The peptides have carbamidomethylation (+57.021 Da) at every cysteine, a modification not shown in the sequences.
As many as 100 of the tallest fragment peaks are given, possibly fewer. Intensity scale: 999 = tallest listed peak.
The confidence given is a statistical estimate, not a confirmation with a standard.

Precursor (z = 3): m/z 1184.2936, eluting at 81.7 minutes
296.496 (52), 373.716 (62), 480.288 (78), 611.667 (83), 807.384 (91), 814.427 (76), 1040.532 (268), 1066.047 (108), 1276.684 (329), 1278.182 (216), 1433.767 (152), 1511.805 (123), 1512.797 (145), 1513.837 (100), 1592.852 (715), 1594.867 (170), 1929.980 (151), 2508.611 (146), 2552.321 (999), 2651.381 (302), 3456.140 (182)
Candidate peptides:
- LLSSEGVDVVPAVNQIEAHPLLTQPELYDYLK (confidence 0.60)
- something unlisted (confidence 0.40)
Marked peaks: [(814.427, "y6+"), (1040.532, "y8+ +PE"), (1592.852, "y13+"), (1929.980, "y16+ +EAH"), (2552.321, "y22+"), (1276.684, "y22++"), (2651.381, "y23+ +V")]

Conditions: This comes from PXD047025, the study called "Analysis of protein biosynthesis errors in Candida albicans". The sample was prepared from Candida albicans. Experimental condition: strain: T0; genotype: wild type; material: cells; medium: YPD; time: exponential phase (OD 1.0-1.5). Peptides were generated by digestion with trypsin. Note that the instrument was Q Exactive.